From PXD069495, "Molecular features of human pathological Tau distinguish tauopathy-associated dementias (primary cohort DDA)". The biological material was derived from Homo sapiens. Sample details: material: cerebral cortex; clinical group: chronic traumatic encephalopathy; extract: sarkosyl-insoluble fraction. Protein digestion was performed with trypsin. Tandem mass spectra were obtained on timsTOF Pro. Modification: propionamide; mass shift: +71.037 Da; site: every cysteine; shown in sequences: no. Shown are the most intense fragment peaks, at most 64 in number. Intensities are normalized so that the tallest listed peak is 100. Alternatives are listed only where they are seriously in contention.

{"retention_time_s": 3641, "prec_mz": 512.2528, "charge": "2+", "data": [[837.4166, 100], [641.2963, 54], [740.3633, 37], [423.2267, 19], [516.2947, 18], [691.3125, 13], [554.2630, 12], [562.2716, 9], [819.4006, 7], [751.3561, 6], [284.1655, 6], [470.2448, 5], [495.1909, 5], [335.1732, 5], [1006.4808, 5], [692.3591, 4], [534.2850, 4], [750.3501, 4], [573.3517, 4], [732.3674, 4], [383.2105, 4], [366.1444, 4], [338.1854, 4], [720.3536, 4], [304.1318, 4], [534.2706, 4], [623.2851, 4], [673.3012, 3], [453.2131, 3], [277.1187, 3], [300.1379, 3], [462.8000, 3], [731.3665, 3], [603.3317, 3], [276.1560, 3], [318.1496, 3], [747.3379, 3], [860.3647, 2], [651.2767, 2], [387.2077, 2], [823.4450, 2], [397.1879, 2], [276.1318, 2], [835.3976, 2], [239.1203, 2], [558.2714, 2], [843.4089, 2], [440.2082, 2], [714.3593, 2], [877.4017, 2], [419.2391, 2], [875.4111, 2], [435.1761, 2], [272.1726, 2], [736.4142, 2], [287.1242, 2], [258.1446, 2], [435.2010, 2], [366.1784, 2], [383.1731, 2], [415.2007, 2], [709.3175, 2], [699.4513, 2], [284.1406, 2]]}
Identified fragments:
276.1560	y(2)+
423.2267	y(3)+
554.2630	y(4)+
641.2963	y(5)+
740.3633	y(6)+
837.4166	y(7)+
284.1406	b(2)+
383.2105	b(3)+
470.2448	b(4)+
877.4017	b(7)+
258.1446	y(2)-H2O+
623.2851	y(5)-H2O+
819.4006	y(7)-H2O+
277.1187	int FE
300.1379	int VSM-H2O
318.1496	int VSM
415.2007	int PVSM
495.1909	int SMFE
562.2716	int PVSMF
691.3125	int PVSMFE
Candidates, best first:
1. WPVSMFEK: 99%
Precursor mass error: +1.5 ppm | Explained intensity: 67% | Bonds covered: 7 of 7 | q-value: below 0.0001 | Protein: Glycogen phosphorylase, brain form (PYGB, P11216) | Location: 388-395 | Neutral mass: 1022.491 Da | Stretches of unproven order: none